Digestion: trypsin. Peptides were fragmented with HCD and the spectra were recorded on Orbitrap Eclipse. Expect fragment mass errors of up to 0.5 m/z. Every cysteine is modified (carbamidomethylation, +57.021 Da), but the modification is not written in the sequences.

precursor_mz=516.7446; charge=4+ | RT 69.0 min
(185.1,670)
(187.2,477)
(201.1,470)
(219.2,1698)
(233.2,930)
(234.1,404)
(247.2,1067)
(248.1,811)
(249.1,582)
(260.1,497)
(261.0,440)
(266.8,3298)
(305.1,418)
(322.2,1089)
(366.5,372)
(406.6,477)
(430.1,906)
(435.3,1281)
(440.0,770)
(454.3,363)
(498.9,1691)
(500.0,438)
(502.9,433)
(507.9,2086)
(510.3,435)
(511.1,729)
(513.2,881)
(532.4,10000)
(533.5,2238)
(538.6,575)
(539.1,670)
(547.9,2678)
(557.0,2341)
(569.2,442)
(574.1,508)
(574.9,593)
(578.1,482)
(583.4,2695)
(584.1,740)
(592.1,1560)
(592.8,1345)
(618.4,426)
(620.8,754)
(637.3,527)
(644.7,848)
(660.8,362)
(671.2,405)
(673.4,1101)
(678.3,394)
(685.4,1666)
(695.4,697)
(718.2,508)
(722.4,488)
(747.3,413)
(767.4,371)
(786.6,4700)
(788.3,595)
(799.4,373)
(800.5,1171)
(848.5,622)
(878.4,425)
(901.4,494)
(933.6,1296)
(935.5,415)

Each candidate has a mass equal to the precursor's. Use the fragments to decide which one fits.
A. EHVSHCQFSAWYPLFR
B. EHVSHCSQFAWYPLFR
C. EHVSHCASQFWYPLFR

A (EHVSHCQFSAWYPLFR).

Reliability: almost certain
Peak labels:
y2	322.2
y3	435.3
y4	532.4
y4^2+	266.8
y5	695.4
b7	878.4
b8^2+	513.2
b9^2+	557.0
b11^2+	685.4
b9-18^2+	547.9
b10-18^2+	583.4
y4 M+1	533.5